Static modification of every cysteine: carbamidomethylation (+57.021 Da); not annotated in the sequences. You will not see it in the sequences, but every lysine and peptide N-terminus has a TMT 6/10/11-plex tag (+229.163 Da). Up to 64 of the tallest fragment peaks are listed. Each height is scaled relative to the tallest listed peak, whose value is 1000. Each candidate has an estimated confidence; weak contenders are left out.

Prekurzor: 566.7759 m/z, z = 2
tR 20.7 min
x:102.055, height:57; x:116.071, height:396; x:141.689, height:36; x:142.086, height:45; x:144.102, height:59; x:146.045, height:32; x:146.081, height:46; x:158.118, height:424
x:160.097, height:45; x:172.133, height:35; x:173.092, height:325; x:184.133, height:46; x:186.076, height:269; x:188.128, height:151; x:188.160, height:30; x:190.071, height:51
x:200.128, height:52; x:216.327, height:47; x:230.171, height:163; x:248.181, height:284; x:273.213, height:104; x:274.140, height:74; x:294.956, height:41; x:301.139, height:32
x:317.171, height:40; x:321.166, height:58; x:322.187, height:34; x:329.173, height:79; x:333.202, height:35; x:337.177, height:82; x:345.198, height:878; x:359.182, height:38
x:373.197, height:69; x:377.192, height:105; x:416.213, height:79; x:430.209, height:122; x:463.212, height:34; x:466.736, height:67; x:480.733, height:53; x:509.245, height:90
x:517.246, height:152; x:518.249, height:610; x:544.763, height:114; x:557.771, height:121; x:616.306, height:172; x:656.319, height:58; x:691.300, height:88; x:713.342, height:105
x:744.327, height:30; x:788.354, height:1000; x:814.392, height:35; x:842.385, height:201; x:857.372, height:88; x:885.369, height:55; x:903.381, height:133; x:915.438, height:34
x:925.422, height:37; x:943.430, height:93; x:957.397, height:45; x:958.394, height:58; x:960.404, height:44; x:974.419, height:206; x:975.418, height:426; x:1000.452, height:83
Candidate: DDGESQPR
Chance of being right: 0.55
Neutral mass: 1131.537 Da
What each peak is: 102.055 immonium E, 230.171 whole tag, 345.198 b1, 517.246 b3, 557.771 precursor-H2O^2, 616.306 y5, 788.354 y7

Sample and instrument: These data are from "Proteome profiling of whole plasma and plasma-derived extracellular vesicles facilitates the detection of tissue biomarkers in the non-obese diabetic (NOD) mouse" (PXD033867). The sample material stems from Mus musculus. Sample details: strain: NOD; fraction: HiRIEF fraction 01. Proteins were digested with trypsin. Which instrument and fragmentation? Q Exactive HF and HCD.